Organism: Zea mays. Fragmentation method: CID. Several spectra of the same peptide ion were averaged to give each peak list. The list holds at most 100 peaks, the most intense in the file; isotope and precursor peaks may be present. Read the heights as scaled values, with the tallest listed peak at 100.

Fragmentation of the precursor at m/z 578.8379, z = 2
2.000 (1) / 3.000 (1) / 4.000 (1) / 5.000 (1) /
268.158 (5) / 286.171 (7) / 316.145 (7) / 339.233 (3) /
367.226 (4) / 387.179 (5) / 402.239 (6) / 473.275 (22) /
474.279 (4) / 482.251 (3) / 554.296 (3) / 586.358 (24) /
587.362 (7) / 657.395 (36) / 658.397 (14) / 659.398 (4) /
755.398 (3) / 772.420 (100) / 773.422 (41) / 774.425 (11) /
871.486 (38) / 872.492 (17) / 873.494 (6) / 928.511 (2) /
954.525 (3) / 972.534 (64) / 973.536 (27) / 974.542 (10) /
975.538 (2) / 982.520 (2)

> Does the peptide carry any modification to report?
Negative.

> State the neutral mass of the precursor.
1155.661 Da, calculated as (m/z − 1.00728) × 2.

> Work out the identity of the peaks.
402.239: y3
473.275: y4
586.358: y5
657.395: y6
772.420: y7
871.486: y8
972.534: y9
286.171: b3
755.398: y7-17
954.525: y9-18
268.158: b3-18
367.226: b4-18
482.251: b5-18
316.145: internal-TVD
387.179: internal-TVDA
474.279: y4 M+1
587.362: y5 M+1
658.397: y6 M+1
659.398: y6 M+2
773.422: y7 M+1
774.425: y7 M+2
872.492: y8 M+1
873.494: y8 M+2
973.536: y9 M+1
974.542: y9 M+2
975.538: y9 M+3

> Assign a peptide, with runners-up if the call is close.
AITVDALAVQR
Estimated probability: 99%

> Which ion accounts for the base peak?
m/z 772.420, ion y7, the last 7 residues (DALAVQR), charge 1+.

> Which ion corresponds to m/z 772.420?
The ion y7 accounts for m/z 772.420: the last 7 residues (DALAVQR), charge 1+.

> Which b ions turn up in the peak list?
b3.